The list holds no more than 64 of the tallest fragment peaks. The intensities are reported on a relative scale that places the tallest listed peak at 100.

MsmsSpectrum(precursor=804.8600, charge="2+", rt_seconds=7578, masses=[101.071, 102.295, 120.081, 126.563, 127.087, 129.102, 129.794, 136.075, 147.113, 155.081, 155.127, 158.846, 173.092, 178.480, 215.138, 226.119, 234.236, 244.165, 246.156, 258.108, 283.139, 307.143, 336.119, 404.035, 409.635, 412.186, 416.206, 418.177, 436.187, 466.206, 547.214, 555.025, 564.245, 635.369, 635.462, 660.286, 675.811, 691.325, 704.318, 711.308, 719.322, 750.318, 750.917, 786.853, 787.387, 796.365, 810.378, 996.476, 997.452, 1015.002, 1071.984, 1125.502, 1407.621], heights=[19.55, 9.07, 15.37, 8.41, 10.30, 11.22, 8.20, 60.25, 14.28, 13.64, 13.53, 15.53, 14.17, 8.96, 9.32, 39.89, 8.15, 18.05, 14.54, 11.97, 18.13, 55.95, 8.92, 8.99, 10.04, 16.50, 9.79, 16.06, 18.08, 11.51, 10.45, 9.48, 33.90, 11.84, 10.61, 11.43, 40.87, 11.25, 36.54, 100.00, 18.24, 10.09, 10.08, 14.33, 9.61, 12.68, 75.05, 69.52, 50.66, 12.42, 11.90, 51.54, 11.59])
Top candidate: AEGPQEWVFQEC(+57.02)K as its M+1 isotope
Certainty: very likely, 90%
Alternatives: none
Formula: C71H102N18O23S
Bond coverage: 9 of 12
Species: Homo sapiens
Ions assigned:
  101.071 imm(Q)
  120.081 imm(F)
  127.087 int(GP-CO)
  129.102 y1-H2O
  147.113 y1
  155.081 int(GP)
  173.092 a2
  226.119 int(PQ)
  258.108 b3
  283.139 int(GPQ)
  307.143 y2
  418.177 y3-H2O
  436.187 y3
  547.214 y4-NH3
  564.245 y4
  675.811 y10++
  704.318 y11++
  711.308 y5
  810.378 y6
  1125.502 y8
  1407.621 y11

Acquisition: The sample was sourced from Homo sapiens. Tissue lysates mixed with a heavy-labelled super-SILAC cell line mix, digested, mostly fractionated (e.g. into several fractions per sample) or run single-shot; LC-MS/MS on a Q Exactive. Protease for the digest: trypsin. Tandem mass spectra were obtained by HCD.